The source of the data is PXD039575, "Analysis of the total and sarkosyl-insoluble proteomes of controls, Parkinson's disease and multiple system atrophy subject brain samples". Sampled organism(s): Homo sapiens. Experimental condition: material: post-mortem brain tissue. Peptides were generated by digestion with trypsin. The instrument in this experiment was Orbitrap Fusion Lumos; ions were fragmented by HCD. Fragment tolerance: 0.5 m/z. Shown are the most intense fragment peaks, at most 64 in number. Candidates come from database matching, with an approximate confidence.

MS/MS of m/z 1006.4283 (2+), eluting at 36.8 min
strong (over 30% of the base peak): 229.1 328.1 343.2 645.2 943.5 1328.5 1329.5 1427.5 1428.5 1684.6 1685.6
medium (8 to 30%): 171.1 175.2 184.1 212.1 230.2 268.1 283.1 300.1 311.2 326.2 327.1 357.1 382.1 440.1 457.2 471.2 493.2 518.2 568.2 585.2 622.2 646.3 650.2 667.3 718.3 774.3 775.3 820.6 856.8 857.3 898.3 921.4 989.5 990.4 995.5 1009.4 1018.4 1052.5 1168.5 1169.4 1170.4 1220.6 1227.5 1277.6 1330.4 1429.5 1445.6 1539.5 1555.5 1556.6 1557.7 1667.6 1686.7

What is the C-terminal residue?
Arginine (R).

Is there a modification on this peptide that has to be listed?
Modified: yes (carbamidomethylation on C7, carbamidomethylation on C8 and propionamide on C12).

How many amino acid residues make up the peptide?
It has 16 residues.

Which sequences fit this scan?
1. NNVEQVC(cam)C(cam)SFEC(pam)QPAR | highly likely

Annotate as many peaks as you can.
1328.5  y10
229.1  b2
1329.5  y10 isotope
328.1  b3
343.2  y3
645.2  y5
1427.5  y11
1685.6  y13 isotope
1428.5  y11 isotope
1684.6  y13
1168.5  y9
1555.5  y12
1169.4  y9 isotope
212.1  b2-NH3
1556.6  y12 isotope
568.2  b5-NH3
457.2  b4
175.2  y1
311.2  b3-NH3
774.3  y6
440.1  b4-NH3
326.2  y3-NH3
1667.6  y13-NH3
585.2  b5
471.2  y4
990.4  y8-H2O
646.3  y5 isotope
921.4  y7
667.3  b6-NH3
300.1  a3

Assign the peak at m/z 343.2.
Assignment for m/z 343.2: y3, i.e. the last 3 residues (PAR), charge 1+.